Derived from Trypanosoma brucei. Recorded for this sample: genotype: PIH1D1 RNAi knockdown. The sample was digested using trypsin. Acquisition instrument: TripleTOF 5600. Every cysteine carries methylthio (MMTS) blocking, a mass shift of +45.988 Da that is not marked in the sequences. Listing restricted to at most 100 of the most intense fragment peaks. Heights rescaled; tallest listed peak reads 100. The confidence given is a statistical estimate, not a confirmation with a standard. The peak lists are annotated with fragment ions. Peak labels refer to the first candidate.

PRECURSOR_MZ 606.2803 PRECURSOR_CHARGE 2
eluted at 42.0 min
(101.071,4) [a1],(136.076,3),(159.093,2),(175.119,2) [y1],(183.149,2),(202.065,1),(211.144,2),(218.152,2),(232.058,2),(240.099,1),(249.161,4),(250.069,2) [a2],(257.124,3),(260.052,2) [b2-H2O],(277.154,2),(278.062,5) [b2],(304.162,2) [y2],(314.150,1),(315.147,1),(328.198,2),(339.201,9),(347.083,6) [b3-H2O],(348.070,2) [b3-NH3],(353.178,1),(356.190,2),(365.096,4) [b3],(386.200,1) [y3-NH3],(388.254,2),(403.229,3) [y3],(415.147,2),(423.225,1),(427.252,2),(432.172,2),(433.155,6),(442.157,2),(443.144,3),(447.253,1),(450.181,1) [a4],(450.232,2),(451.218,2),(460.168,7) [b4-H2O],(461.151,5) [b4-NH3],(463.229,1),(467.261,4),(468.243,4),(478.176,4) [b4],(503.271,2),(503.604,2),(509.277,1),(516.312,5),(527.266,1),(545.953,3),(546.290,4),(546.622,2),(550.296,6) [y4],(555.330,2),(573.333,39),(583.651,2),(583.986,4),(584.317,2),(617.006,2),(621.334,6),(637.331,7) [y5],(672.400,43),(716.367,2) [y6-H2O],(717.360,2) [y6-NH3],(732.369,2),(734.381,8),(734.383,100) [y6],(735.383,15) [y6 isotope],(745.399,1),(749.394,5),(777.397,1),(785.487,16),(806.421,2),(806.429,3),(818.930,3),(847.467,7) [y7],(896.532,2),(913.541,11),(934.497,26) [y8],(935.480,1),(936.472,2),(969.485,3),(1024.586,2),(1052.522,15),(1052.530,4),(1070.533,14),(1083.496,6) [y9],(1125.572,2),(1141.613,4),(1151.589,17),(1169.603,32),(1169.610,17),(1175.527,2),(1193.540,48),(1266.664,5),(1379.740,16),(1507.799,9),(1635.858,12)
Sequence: QCSLPSFVER (0.99)
PTMs: only the fixed ones
Elemental formula: C51H82N14O16S2
Precursor mass error: -1.2 ppm
Share of listed intensity explained: 33%
From protein: Acetyl-CoA carboxylase, putative (Tb08.10K10.720, Q57YR7)
Taxon: Trypanosoma brucei
Neutral mass: 1210.546 Da
Order taken from the database: none